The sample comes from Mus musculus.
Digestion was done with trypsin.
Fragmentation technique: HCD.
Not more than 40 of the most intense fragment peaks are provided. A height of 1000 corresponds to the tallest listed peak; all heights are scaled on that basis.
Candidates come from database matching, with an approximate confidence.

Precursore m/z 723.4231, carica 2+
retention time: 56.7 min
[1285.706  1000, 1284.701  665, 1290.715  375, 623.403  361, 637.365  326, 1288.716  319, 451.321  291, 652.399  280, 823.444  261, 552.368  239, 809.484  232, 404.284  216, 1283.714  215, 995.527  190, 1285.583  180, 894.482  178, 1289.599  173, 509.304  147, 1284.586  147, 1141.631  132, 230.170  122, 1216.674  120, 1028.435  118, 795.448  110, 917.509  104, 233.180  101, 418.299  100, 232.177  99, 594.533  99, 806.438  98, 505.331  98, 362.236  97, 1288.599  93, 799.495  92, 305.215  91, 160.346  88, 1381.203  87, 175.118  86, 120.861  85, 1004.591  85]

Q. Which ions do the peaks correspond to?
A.
y(3)	623.40
b(3)	637.37
y(1)	451.32
b(4)	823.44
y(2)	552.37
y(4)	809.48
b(6)	995.53
b(5)	894.48
b(2)	509.30
a(4)	795.45
b(1)	362.24
whole tag	305.22

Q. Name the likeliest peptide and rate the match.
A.
- [TMTpro]-GFQWATK[TMTpro] [0.99]

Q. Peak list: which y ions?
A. y1, y2, y3 and y4.

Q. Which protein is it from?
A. Elongation factor 2 (Eef2, P58252), residues 682 to 688.

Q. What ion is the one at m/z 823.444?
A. For m/z 823.444, the assignment is b(4): the first 4 residues (GFQW), charge 1+.